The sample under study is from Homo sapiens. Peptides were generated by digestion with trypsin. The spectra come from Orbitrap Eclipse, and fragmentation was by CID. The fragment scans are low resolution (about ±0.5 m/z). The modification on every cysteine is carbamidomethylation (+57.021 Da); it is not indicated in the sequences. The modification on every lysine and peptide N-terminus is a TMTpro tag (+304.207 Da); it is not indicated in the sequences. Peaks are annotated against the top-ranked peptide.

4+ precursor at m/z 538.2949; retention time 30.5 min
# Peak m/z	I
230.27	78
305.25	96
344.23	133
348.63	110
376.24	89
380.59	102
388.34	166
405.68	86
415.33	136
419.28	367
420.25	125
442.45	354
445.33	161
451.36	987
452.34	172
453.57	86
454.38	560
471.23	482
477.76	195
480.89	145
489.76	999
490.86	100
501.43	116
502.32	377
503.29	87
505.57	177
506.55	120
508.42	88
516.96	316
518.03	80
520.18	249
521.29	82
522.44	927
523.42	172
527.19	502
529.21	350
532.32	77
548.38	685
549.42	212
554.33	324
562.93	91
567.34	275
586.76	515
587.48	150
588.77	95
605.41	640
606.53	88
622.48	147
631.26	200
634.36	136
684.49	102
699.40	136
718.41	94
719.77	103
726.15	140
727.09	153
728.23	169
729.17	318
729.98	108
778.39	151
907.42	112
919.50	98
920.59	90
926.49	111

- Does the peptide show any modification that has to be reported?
  No, nothing to report.

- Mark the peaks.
  451.36 [y1] | 442.45 [y2²⁺] | 522.44 [y3²⁺] | 622.48 [y5²⁺] | 548.38 [b3] | 778.39 [b5] | 907.42 [b6] | 454.38 [b6²⁺] | 489.76 [b7²⁺] | 634.36 [b9²⁺] | 631.26 [b4-H2O] | 480.89 [b7-H2O²⁺] | 554.33 [b8²⁺ or y9³⁺] | 452.34 [y1 13C] | 549.42 [b3 13C]

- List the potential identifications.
  GEGTEEAECKK (prob. 99%)

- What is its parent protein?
  A-kinase anchor protein 12 (AKAP12, Q02952), residues 1306 to 1316.

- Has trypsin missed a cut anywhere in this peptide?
  Missed sites: 1, after K10.